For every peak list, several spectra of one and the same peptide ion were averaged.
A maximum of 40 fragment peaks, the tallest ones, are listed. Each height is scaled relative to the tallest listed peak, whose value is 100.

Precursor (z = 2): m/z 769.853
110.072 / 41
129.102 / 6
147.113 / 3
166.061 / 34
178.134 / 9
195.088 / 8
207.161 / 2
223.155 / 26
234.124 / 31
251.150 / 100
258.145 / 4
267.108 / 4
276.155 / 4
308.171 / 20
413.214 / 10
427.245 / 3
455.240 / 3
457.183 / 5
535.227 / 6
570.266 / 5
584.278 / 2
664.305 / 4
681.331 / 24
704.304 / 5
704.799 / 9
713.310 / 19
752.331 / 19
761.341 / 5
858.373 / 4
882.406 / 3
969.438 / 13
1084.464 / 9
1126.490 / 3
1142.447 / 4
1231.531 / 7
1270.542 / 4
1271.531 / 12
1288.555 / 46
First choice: LHGFDSNSPGNHEK [high]
Modifications: none | Molecular formula: C65H95N21O23 | Share of listed intensity explained: 81% | Cleavages seen: 11 of 13 | Protein: UPF0227 protein YcfP (ycfP, P0A8E1) | Protein positions: 5-18 | Taxon: Escherichia coli
Marked peaks: imm H (110.072); y1-H2O (129.102); y1 (147.113); HG internal (195.088); a2 (223.155); b2 (251.150); y2-H2O (258.145); HE internal (267.108); y2 (276.155); b3 (308.171); y3 (413.214); a4 (427.245); b4 (455.240); HGFD internal (457.183); PGNHE internal (535.227); b5 (570.266); y5 (584.278); y6-NH3 (664.305); y6 (681.331); y13-H2O²⁺ (704.304); y13-NH3²⁺ (704.799); y13²⁺ (713.310); precursor-NH3²⁺ (761.341); b8 (858.373); y8 (882.406); y9 (969.438); y10 (1084.464); b11 (1126.490); y11 (1231.531); y12-H2O (1270.542); y12-NH3 (1271.531); y12 (1288.555)

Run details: The sample originates from Escherichia coli. Fragmented using HCD.